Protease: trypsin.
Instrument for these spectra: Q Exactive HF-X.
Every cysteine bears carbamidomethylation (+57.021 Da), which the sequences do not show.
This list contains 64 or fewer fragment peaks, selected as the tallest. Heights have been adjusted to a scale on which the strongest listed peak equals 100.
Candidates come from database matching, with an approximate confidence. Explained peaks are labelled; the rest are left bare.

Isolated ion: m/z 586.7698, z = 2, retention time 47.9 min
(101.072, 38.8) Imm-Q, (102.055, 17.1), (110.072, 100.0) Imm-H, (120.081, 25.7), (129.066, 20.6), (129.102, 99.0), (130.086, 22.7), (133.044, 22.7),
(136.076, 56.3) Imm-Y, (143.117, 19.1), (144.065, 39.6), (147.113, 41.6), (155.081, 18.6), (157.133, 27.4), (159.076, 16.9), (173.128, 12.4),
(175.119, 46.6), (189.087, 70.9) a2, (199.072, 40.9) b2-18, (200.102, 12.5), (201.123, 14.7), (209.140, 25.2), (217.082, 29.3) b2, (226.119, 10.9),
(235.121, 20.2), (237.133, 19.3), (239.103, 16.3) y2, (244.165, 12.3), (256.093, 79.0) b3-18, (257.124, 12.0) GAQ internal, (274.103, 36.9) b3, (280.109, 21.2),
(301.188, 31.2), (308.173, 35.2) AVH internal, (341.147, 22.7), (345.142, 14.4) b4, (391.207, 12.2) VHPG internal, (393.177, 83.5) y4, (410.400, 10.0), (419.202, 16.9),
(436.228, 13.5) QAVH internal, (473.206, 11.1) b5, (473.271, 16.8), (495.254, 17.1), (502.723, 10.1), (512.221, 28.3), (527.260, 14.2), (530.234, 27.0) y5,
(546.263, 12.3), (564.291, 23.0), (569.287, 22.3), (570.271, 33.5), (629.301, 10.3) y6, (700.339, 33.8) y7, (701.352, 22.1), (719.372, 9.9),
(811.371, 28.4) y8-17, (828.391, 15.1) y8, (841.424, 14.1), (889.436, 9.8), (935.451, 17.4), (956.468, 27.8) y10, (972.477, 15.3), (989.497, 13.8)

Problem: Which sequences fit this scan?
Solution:
1. DTGAQAVHPGYG [confident]

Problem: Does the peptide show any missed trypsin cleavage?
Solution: No site was missed.

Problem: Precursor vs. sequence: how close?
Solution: The calculated m/z comes out at 586.7702, for an error of -0.6 ppm.

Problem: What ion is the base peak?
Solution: The ion Imm-H gives the peak at m/z 110.072; it corresponds to the immonium ion of histidine.